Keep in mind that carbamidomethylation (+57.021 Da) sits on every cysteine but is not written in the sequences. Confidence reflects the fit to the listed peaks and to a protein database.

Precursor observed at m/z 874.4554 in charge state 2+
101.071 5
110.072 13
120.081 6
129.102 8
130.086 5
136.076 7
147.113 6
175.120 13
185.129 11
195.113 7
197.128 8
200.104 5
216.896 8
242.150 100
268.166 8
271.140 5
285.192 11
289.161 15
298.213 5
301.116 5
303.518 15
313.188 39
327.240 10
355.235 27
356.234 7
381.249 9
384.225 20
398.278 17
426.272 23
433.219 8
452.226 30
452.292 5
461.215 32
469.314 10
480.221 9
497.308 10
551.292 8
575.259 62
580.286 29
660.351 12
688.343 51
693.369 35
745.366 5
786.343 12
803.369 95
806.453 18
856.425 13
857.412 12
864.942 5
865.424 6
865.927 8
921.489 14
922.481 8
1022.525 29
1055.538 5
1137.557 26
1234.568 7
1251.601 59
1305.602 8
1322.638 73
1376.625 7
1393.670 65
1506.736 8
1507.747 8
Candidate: GAILAANDTDILQYNR
How sure: 80%
Alternatives: GAIIAANDTDILQYNR (prob. 20%)
I/L variants: identical fragment masses.
Ion assignments for the first candidate: 101.071 a2, 136.076 imm. Y, 175.120 y1, 185.129 internal AI, 242.150 b3, 289.161 y2, 298.213 internal AIL, 301.116 internal AND, 327.240 a4, 355.235 b4, 398.278 a5, 426.272 b5, 452.226 y3, 469.314 a6, 497.308 b6, 580.286 y4, 688.343 y12-H2O²⁺, 693.369 y5, 745.366 y13-NH3²⁺, 806.453 y6, 921.489 y7, 1022.525 y8, 1055.538 b11, 1137.557 y9, 1234.568 y10-NH3, 1251.601 y10, 1305.602 y11-NH3, 1322.638 y11, 1393.670 y12

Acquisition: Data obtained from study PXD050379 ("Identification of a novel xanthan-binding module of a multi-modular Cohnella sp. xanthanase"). The sample was taken from Cohnella sp. Experimental condition: strain: 56 VKM B-36720; genome: JAZDQE000000000; material: culture supernatant (secretome); extract: in-gel tryptic digest. The peptides result from digestion with trypsin. How were the spectra acquired? On Q Exactive HF, using HCD.